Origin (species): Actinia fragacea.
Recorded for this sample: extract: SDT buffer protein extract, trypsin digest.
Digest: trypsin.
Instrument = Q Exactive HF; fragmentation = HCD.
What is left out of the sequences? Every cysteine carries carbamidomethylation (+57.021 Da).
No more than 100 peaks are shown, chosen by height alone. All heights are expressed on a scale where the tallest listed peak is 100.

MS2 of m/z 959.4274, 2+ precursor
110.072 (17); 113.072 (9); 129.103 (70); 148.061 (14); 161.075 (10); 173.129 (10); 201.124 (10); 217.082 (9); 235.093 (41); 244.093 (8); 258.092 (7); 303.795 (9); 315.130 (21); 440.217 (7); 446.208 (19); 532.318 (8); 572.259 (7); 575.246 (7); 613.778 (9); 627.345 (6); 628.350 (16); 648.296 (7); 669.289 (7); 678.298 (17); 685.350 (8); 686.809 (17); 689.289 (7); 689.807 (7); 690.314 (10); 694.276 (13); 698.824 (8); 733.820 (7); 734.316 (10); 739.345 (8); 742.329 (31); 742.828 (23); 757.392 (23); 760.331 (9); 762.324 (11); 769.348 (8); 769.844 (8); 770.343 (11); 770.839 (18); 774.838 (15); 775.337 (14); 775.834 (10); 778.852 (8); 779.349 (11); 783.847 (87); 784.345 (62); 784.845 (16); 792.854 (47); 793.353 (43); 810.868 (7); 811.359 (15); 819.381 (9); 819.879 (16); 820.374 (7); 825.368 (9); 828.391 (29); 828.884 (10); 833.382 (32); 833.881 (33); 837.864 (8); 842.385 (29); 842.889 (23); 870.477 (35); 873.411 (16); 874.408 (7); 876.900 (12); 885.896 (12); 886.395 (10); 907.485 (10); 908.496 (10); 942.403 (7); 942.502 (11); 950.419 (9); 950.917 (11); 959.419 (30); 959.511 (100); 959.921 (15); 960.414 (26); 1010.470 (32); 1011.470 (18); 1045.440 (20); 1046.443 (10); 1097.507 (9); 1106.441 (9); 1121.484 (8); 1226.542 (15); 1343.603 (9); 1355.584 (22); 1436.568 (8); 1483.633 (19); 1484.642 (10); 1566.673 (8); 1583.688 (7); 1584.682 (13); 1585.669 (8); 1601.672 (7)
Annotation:
y1	148.061
y2	235.093
y9	1045.440
y12	1343.603
y14	1601.672
b4	446.208
b5	575.246
b6	689.289
b7	760.331
b8	873.411
b9	1010.470
b10	1097.507
b11	1226.542
b11 2+	613.778
b12	1355.584
b12 2+	678.298
b13	1483.633
b13 2+	742.329
b14	1584.682
b14 2+	792.854
b15 2+	842.385
b16 2+	885.896
y2-H2O	217.082
y14-H2O	1583.688
b12-H2O 2+	669.289
b13-NH3 2+	733.820
b14-H2O	1566.673
b14-H2O 2+	783.847
b15-H2O 2+	833.382
b16-H2O 2+	876.900
a2	161.075
prec-H2O 2+	950.419
int(TV-CO)	173.129
int(TV)	201.124
int(EN)	244.093
int(ENA)	315.130
Imm-H	110.072
b13-NH3 2+ isotope	734.316
b13 2+ isotope	742.828
b14-H2O 2+ isotope	784.345
b14-H2O 2+ 2nd isotope	784.845
b14 2+ isotope	793.353
b15-H2O 2+ isotope	833.881
b15 2+ isotope	842.889
b8 isotope	874.408
b16 2+ isotope	886.395
prec-H2O 2+ isotope	950.917
b9 isotope	1011.470
y9 isotope	1046.443
b13 isotope	1484.642
Peptide: GMKEENALHSEEQTVSE
Reliability: 99%
Other possibilities: -
PTMs: none
Formula: C77H124N22O33S
Calculated mass: 1916.8422 Da
Precursor mass error: -1.0 ppm
Intensity explained: 56%
Source protein: Lethal(2) giant larvae protein homolog 1-like isoform X1 (LOC116296285, A0A6P8I5D4)
Peptide ends: one end was not made by the enzyme
Order not fixed by the main ion series: G1-K3